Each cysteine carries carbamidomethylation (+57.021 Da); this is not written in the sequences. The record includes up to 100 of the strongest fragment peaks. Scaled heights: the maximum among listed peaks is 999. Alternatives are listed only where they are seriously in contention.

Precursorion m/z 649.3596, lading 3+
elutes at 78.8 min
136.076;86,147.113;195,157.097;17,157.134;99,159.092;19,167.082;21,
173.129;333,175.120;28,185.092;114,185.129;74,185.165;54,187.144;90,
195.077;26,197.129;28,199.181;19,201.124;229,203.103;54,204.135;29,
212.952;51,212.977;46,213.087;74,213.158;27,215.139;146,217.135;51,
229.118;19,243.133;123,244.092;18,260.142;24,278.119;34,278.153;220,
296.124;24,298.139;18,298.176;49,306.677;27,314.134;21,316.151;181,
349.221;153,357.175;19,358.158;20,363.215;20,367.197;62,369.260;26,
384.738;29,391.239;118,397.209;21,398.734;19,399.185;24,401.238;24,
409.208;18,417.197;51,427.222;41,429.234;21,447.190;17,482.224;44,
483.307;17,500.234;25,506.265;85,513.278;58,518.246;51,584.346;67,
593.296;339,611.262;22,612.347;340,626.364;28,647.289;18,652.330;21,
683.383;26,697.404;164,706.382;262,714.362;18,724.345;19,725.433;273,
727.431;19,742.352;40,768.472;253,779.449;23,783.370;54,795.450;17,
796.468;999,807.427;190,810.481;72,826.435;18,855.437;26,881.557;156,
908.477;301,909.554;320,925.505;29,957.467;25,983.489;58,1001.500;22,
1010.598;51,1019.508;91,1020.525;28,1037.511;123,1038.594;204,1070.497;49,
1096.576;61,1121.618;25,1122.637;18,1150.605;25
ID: VLRNELAIESM[Dioxidation]LKEIR
Confidence in the match: 70%
Other contenders: other (prob. 30%)
Neutral mass: 1945.057 Da
Fragment assignments: 796.47 b7; 612.35 b5; 909.55 b8; 908.48 y7; 725.43 b6; 768.47 a7; 1038.59 b9; 881.56 a8; 1037.51 y8; 1019.51 y8-H2O; 513.28 int LRNE; 185.17 a2; 1010.60 a9; 175.12 y1; 306.68 b5 2+; 213.16 b2; 369.26 b3; 1150.61 y9; 779.45 b7-NH3; 363.22 b6 2+; 357.18 int NEL; 398.73 b7 2+; 483.31 b4

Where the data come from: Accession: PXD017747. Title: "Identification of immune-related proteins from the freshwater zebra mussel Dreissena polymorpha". Sample from Dreissena polymorpha. Protease for the digest: trypsin. Spectra were acquired on Q Exactive HF.